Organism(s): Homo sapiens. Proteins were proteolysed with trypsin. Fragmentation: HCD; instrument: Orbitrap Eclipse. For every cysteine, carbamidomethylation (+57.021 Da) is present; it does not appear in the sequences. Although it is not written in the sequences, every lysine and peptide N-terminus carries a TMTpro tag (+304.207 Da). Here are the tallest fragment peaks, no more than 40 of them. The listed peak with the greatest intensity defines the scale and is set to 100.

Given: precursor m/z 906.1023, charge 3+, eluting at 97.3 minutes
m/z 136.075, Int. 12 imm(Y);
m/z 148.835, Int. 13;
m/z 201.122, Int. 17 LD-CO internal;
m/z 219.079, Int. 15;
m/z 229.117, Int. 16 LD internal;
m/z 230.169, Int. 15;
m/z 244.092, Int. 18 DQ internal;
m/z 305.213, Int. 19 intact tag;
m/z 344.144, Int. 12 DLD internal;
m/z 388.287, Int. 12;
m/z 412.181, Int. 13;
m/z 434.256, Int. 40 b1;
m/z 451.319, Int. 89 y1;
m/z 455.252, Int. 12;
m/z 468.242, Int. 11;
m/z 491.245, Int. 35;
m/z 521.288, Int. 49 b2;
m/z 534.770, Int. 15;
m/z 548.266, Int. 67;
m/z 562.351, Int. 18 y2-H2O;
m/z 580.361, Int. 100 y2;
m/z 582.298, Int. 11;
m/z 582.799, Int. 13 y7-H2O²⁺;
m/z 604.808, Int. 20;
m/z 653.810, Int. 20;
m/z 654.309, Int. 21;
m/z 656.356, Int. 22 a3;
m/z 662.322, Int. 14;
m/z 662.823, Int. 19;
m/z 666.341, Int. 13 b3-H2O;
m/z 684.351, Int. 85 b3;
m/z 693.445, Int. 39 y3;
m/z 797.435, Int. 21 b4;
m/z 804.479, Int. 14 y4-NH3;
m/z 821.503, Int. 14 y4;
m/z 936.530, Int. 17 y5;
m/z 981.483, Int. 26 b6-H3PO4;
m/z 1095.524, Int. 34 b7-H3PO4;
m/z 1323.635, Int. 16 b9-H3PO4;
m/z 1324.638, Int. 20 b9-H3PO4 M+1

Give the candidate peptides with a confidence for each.
ESYIS(ph)DNLDLDMDQLEK
Conf.: confident, 99%

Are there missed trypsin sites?
There are none.

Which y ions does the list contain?
y1, y2, y3, y4 and y5.